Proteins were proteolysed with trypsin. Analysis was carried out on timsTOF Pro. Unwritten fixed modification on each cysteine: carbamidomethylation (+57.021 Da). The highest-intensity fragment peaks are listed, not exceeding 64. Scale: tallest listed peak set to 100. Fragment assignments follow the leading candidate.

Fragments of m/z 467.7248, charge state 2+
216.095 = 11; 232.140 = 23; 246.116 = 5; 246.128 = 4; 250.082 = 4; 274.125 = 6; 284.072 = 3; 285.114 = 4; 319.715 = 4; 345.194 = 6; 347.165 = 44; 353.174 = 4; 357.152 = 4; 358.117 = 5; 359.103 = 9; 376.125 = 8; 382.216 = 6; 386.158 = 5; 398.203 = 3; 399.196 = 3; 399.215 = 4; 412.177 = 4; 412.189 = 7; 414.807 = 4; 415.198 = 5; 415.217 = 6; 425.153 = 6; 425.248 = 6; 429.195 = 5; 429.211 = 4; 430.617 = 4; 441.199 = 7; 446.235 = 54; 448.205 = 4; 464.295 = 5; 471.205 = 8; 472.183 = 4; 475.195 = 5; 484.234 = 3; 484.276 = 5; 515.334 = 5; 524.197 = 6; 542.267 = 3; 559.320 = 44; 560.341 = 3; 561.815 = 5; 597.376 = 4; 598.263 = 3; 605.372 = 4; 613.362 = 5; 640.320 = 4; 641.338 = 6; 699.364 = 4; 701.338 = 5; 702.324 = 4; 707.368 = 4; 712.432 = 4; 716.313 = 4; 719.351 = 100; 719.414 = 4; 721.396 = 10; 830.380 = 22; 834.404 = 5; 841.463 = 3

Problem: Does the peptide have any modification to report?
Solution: Yes, the peptide has deamidation on N6.

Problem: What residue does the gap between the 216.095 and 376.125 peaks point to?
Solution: Gap: 160.030 | Match: cysteine (C) with carbamidomethylation | Residue mass: 160.031

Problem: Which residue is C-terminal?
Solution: The residue is arginine (R).

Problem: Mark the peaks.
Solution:
216.095,b2
232.140,y2
347.165,y3
358.117,b3-H2O
359.103,b3-NH3
376.125,b3
429.211,y4-NH3
446.235,y4
471.205,b4-H2O
472.183,b4-NH3
559.320,y5
702.324,y6-NH3
719.351,y6
830.380,y7-NH3

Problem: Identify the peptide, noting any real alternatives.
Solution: SQCLVN[+0.9840]GR 99%